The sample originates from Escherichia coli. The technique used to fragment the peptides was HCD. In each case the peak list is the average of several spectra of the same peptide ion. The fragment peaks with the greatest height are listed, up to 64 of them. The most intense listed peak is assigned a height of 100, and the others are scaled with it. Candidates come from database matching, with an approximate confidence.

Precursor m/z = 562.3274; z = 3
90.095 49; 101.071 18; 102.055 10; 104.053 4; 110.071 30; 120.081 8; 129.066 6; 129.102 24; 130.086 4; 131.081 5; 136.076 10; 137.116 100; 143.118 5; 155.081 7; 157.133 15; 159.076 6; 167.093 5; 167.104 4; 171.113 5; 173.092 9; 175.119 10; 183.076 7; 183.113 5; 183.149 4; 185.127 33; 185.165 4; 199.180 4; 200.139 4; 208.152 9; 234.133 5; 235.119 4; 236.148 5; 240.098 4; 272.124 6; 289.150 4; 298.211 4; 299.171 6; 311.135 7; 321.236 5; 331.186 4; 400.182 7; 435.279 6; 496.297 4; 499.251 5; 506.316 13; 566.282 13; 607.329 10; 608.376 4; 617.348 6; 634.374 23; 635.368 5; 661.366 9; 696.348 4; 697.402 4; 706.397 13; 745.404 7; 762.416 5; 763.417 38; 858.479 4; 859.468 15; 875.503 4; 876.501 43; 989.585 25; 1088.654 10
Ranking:
1. AK[+8.0142]AEAQVIIEQANK[+8.0142]R (highly likely)
Mods: a heavy SILAC label on K2 and a heavy SILAC label on K14; Explained intensity: 10%; Source protein: ATP synthase subunit b (atpF, P0ABA0); Position in protein: 68-82; Order taken from the database: A1-K2, A3-Q6, I8-K14
Peaks accounted for:
ion	m/z
imm(Q)	101.071
b7	706.397
y1	175.119
b6	607.329
imm(E)	102.055
b2	208.152